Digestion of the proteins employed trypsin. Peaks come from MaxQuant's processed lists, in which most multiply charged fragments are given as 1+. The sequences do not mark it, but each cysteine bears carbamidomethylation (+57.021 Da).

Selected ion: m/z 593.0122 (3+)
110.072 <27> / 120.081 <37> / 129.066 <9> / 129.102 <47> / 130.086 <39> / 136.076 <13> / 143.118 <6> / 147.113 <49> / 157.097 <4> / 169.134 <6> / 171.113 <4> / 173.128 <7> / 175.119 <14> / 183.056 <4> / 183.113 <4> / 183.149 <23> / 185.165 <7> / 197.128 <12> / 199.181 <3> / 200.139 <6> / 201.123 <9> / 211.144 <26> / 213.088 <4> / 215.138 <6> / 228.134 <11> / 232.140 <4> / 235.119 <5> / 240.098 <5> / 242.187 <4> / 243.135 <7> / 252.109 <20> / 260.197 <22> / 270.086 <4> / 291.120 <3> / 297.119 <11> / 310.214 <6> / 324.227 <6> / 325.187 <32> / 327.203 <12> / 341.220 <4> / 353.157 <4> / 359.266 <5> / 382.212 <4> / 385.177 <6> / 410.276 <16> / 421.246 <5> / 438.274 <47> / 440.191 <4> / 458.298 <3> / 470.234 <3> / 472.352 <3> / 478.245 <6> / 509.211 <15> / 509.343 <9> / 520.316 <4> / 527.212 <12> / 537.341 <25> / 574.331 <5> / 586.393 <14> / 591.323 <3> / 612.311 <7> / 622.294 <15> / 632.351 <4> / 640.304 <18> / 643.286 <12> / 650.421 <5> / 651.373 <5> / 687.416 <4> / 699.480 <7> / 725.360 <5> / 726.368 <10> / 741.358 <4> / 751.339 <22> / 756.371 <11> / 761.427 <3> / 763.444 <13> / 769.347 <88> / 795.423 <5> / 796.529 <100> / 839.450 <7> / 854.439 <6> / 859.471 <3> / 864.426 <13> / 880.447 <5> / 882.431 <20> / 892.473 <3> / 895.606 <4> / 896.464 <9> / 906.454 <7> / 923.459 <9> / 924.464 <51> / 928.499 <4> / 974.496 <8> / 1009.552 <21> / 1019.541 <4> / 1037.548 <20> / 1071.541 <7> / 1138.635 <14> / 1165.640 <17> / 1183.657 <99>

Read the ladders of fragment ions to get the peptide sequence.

From precursor m/z 593.0122 and charge 3+, the neutral mass comes to 1776.015 Da.

y ions in order from the C-terminus, measured from water plus a proton (19.018):
y1 147.113: +128.095 = K
y2 260.197: +113.084 = L/I
y3 359.266: +99.069 = V
y4 472.352: +113.086 = L/I
y5 586.393: +114.041 = N
y6 699.480: +113.087 = L/I
y7 796.529: +97.049 = P
y8 895.606: +99.077 = V
Remainder from the last y ion to MH+: 881.42 = a stretch that the mass alone does not identify

b series (read from the N-terminus; start 1.007, a proton):
b2 252.109: +251.102 = a gap that fits H + N (order open)
b3 353.157: +101.048 = T
b4 440.191: +87.034 = S
b6 640.304: +200.113 = a gap that fits L/I + S, or T + V (order open)
b7 769.347: +129.043 = E
b8 882.431: +113.084 = L/I

Partial sequence: [251.102 Da]TS[200.113 Da]ELVPLNLVLK. L is written for L/I.

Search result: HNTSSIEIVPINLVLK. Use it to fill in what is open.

The gap of 251.102 is HN, calculated 251.102.
The gap of 200.113 is SI, calculated 200.116.
Its calculated mass is 1776.015 Da, and the precursor gives 1776.015.

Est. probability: 0.99
Identified fragments:
796.529: y7
769.347: b7
147.113: y1
129.102: y1-H2O
438.274: internal PINL
130.086: y1-NH3
325.187: internal PIN
110.072: imm H
537.341: internal PINLV
260.197: y2
751.339: b7-H2O
882.431: b8
252.109: b2
640.304: b6
509.211: b5-H2O
622.294: b6-H2O
586.393: y5
864.426: b8-H2O
327.203: internal NLV
699.480: y6
612.311: a6
854.439: a8
310.214: internal IVP
385.177: b7^2+
650.421: internal PINLVL
359.266: y3
440.191: b4
341.220: internal INL
895.606: y8
741.358: a7
353.157: b3
242.187: y2-H2O
472.352: y4